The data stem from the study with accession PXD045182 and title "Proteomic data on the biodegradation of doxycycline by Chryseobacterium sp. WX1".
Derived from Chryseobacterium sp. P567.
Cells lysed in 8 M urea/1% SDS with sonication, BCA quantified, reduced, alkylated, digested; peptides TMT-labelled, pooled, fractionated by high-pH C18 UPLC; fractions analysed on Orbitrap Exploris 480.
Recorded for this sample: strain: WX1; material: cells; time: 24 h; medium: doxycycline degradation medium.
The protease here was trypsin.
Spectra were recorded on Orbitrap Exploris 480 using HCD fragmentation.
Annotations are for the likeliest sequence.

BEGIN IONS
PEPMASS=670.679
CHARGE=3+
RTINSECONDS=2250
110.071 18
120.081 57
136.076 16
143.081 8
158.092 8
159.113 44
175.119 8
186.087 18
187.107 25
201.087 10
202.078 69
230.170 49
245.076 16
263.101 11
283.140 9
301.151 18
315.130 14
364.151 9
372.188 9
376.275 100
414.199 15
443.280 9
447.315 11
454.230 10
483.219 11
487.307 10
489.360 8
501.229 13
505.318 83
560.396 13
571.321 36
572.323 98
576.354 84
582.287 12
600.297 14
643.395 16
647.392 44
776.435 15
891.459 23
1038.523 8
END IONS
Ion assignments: 376.28 is y1; 576.35 is y3; 505.32 is y2; 120.08 is Imm-F; 230.17 is whole tag; 647.39 is y4; 159.11 is a2; 187.11 is b2; 891.46 is y6; 301.15 is b3; 186.09 is internal NA; 245.08 is internal DE; 414.20 is internal VNAE; 776.44 is y5; 315.13 is internal NAE; 600.30 is b6; 501.23 is b5; 582.29 is b6-18; 263.10 is internal FD; 483.22 is b5-18; 487.31 is y2-18; 201.09 is internal AE; 364.15 is internal TFD; 372.19 is b4; 283.14 is b3-18; 158.09 is internal NA-28; 143.08 is internal AA; 1038.52 is y7
Ranking:
* SVNAEVIASTFDEAAEK(+229.16), 99%
Molecular formula: C84[13C]4H141N20[15N]O32 | Monoisotopic mass: 2009.0156 Da | Bond coverage: 12 of 16 | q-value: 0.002 | Neutral mass: 2009.015 Da | Residues whose order the peaks leave open: S1-V2, I7-T10